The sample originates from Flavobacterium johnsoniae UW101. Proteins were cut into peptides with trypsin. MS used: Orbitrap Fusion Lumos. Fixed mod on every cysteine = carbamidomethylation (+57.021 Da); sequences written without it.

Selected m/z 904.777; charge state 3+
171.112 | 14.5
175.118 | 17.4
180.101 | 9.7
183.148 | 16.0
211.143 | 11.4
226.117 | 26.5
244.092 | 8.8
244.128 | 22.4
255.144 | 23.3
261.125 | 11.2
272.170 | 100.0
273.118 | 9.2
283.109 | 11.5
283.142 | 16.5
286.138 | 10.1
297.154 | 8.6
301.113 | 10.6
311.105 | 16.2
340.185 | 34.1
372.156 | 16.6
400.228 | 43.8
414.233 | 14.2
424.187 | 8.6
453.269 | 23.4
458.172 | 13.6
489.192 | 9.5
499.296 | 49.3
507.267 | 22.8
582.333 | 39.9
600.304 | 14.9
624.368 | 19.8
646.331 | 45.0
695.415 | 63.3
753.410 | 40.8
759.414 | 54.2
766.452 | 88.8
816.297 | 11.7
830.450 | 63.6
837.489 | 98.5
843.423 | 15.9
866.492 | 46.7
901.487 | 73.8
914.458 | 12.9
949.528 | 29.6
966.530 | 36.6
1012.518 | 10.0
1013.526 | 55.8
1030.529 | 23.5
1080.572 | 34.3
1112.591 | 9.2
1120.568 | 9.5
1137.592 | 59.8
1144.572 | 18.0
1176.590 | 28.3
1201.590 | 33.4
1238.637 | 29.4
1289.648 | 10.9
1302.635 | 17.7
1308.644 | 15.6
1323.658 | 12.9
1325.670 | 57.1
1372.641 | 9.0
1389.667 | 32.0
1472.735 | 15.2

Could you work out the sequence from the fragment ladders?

A precursor at m/z 904.777 with charge 3+ means a neutral mass of 2711.309 Da.

y-ion series, C-terminus onward, starting at 19.018 (water plus a proton):
y1 175.118: +156.100 = R
y2 272.170: +97.052 = P
y3 400.228: +128.058 = Q
y4 499.296: +99.068 = V
y5 646.331: +147.035 = M(+15.99)
y6 759.414: +113.083 = L/I
y7 830.450: +71.036 = A
y8 901.487: +71.037 = A
y9 1030.529: +129.042 = E
y10 1144.572: +114.043 = N
y11 1201.590: +57.018 = G
y12 1302.635: +101.045 = T
y13 1389.667: +87.032 = S
How far from the last y ion to MH+? 1322.65 = an open gap

b series read N-terminus first; origin at a proton (1.007):
b2 171.112: +170.105 = a gap consistent with A + V, or G + L/I
b3 286.138: +115.026 = D
b4 414.233: +128.095 = K
b6 624.368: +210.135 = a gap consistent with L/I + P
b7 753.410: +129.042 = E
b8 866.492: +113.082 = L/I
b9 1013.526: +147.034 = M(+15.99)
b10 1176.590: +163.064 = Y
b11 1323.658: +147.068 = F

That gives [gap 170.105]DK[gap 210.135]ELM(+15.99)YFSTGNEAALM(+15.99)VQPR; these steps do not settle the rest. Each L may be isoleucine.

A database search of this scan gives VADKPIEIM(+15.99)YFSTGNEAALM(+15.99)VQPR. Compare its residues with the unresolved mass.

170.105 = VA (calculated 170.106)
210.135 = PI (calculated 210.137)
The whole peptide comes to 2711.330 Da, against 2711.309 measured.

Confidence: very strong
Peak assignments:
175.118 → y1
272.170 → y2
400.228 → y3
499.296 → y4
646.331 → y5
759.414 → y6
830.450 → y7
901.487 → y8
1030.529 → y9
1144.572 → y10
1201.590 → y11
1302.635 → y12
1389.667 → y13
171.112 → b2
286.138 → b3
414.233 → b4
624.368 → b6
753.410 → b7
866.492 → b8
1013.526 → b9
507.267 → b9^2
1176.590 → b10
1323.658 → b11
255.144 → y2-NH3
582.333 → y5-CH4SO
695.415 → y6-CH4SO
766.452 → y7-CH4SO
837.489 → y8-CH4SO
966.530 → y9-CH4SO
1012.518 → y9-H2O
1080.572 → y10-CH4SO
1137.592 → y11-CH4SO
1238.637 → y12-CH4SO
1325.670 → y13-CH4SO
1372.641 → y13-NH3
1472.735 → y14-CH4SO
949.528 → b9-CH4SO
1112.591 → b10-CH4SO
183.148 → int(PI-CO)
211.143 → int(PI)
226.117 → int(QP)
244.092 → int(NE)
244.128 → int(DK)
261.125 → int(IM(+15.99))
273.118 → int(TGN)
283.109 → int(M(+15.99)Y-CO)
301.113 → int(GNE)
311.105 → int(M(+15.99)Y)
340.185 → int(PIE)
424.187 → int(IM(+15.99)Y)
453.269 → int(PIEI)
458.172 → int(M(+15.99)YF)
600.304 → int(PIEIM(+15.99))